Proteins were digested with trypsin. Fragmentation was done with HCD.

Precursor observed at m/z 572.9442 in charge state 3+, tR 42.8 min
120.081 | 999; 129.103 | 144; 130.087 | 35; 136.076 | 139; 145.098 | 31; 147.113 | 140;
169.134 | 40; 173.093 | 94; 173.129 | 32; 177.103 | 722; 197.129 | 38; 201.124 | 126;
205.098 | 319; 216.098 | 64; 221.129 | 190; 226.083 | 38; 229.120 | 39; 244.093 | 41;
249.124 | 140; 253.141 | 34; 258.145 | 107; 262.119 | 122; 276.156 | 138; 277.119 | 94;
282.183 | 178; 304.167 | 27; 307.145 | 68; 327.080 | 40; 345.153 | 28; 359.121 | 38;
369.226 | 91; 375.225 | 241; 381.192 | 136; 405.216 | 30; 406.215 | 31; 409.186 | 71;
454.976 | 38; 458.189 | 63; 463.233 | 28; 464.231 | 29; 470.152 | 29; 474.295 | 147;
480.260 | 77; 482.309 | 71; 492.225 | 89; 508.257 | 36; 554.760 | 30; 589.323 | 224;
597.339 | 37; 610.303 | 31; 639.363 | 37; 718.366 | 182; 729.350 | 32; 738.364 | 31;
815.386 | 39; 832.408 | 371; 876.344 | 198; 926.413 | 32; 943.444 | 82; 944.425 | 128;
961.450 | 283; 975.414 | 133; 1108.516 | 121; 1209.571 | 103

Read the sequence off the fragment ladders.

Neutral precursor mass: 1715.811 Da, from m/z 572.9442 at charge 3+.

The y series goes from the C-terminus, and its starting value is water plus a proton (19.018):
y1 147.113: +128.095 = K
y2 276.156: +129.043 = E
y3 375.225: +99.069 = V
y4 474.295: +99.070 = V
y5 589.323: +115.028 = D
y6 718.366: +129.043 = E
y7 832.408: +114.042 = N
y8 961.450: +129.042 = E
y9 1108.516: +147.066 = F
y10 1209.571: +101.055 = T
From the final y ion to the full peptide (MH+): 507.25 = a gap of unknown composition

From the N-terminus, the b series, with one proton (1.007) as its origin:
b2 205.098: +204.091 = a gap (could be F + G, in either order)
b3 262.119: +57.021 = G
b4 409.186: +147.067 = F
b5 508.257: +99.071 = V

So far the sequence reads [gap 204.091]GFVTFENEDVVEK, with masses in place of the unread parts.

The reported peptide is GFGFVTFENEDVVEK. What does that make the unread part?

Gap 204.091 -> GF (204.090)
Calculated mass 1715.804 Da; observed 1715.811 Da.

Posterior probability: 99%
Assigned peaks: 147.113 y(1), 276.156 y(2), 375.225 y(3), 474.295 y(4), 589.323 y(5), 718.366 y(6), 832.408 y(7), 961.450 y(8), 1108.516 y(9), 554.760 y(9) 2+, 1209.571 y(10), 205.098 b(2), 262.119 b(3), 409.186 b(4), 508.257 b(5), 129.103 y(1)-H2O, 130.087 y(1)-NH3, 258.145 y(2)-H2O, 815.386 y(7)-NH3, 943.444 y(8)-H2O, 944.425 y(8)-NH3, 738.364 b(7)-H2O, 177.103 a(2), 381.192 a(4), 480.260 a(5), 173.129 int. VT-CO, 201.124 int. VT, 216.098 int. EN-CO, 221.129 int. TF-CO, 226.083 int. EN-H2O, 229.120 int. VE, 244.093 int. EN, 249.124 int. TF, 277.119 int. FE, 304.167 int. GFV, 359.121 int. NED, 405.216 int. GFVT, 458.189 int. NEDV, 120.081 immonium F